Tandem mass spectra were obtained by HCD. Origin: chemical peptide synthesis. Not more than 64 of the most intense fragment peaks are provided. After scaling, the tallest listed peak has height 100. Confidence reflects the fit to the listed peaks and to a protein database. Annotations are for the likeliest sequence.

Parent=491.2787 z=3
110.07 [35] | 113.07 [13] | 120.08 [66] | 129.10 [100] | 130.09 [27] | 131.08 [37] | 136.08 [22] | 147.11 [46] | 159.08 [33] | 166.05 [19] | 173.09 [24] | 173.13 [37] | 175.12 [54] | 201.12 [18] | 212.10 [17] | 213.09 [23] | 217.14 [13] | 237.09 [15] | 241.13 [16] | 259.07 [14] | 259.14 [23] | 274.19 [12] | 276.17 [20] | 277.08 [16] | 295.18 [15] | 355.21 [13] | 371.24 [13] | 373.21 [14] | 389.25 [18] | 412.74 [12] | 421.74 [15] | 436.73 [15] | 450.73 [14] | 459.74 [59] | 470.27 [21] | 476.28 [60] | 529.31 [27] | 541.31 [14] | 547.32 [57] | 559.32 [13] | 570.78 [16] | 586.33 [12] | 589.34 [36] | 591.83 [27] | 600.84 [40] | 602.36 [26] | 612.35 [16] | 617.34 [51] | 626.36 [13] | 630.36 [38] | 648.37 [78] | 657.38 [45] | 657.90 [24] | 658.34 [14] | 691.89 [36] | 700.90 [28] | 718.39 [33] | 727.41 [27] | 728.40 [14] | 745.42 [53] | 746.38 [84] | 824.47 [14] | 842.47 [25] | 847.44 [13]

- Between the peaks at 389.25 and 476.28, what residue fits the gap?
  The interval measures 87.03 and matches serine (S), residue mass 87.03.

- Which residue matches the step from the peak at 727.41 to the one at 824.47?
  The gap amounts to 97.06; the matching residue is proline (P) at residue mass 97.05.

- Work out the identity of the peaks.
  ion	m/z
y1	175.12
y2	276.17
y3	389.25
y4	476.28
y5	547.32
y6	648.37
y7	745.42
y8	842.47
y8++	421.74
y11++	600.84
y12++	657.38
y13++	700.90
b2	159.08
b4	373.21
b5	529.31
b6	630.36
b7	727.41
b8	824.47
b8++	412.74
y2-NH3	259.14
y3-H2O	371.24
y7-NH3	728.40
y10-H2O++	541.31
y11-H2O++	591.83
y13-H2O++	691.89
b6-H2O	612.35
b7-H2O++	355.21
a2	131.08
a6	602.36
internal-TA	173.09
internal-SL-CO	173.13
internal-SL	201.12

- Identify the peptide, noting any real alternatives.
  ASLTRTPPTASLTR - confident

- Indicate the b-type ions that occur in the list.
  b2, b4, b5, b6, b7 and b8.